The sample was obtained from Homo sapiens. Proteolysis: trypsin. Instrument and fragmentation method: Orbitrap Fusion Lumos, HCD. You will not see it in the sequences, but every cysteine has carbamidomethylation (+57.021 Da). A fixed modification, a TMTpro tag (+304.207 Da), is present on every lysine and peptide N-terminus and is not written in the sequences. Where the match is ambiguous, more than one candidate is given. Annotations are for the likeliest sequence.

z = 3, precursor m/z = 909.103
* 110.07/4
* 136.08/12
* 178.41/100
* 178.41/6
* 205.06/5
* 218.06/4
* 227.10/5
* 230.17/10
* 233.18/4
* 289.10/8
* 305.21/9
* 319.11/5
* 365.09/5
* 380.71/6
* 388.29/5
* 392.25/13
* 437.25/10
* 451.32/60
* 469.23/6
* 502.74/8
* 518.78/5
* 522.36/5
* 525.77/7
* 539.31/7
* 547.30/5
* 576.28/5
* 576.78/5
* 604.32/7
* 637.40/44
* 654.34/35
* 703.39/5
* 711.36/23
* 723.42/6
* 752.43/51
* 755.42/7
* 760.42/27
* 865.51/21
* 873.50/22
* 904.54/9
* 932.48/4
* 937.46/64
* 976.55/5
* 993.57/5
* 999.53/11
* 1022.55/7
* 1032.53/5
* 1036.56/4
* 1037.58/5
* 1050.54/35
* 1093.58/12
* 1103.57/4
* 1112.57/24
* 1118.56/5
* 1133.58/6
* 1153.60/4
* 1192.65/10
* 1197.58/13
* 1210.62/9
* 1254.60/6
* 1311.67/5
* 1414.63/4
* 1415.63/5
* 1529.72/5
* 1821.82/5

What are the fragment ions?
mz,ion
451.32,y1+ +K
637.40,y2+ +W
752.43,y3+ +D
865.51,y4+ +I
993.57,y5+ +Q
1153.60,y6+ +C
1210.62,y7+ +G
1311.67,y8+ +T
392.25,b1+ +S
539.31,b2+ +F
654.34,b3+ +D
711.36,b4+ +G
937.46,b6+ +PE
1050.54,b7+ +I
1197.58,b8+ +M[Oxidation]
1254.60,b9+ +G
1414.63,b10+ +C
976.55,y5-NH3+
1032.53,b7-H2O+
1133.58,b8-CH4SO+
1022.55,a7+
205.06,internal M[Oxidation]G
218.06,internal GC
227.10,internal PE
289.10,internal CQ
319.11,internal GCT
365.09,internal M[Oxidation]GC
305.21,cleaved tag
1415.63,b10+ M+1

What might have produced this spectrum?
SFDGPEIM[Oxidation]GCTGCQIDWK
Conf.: 99%

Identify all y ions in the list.
y1, y2, y3, y4, y5, y6, y7 and y8.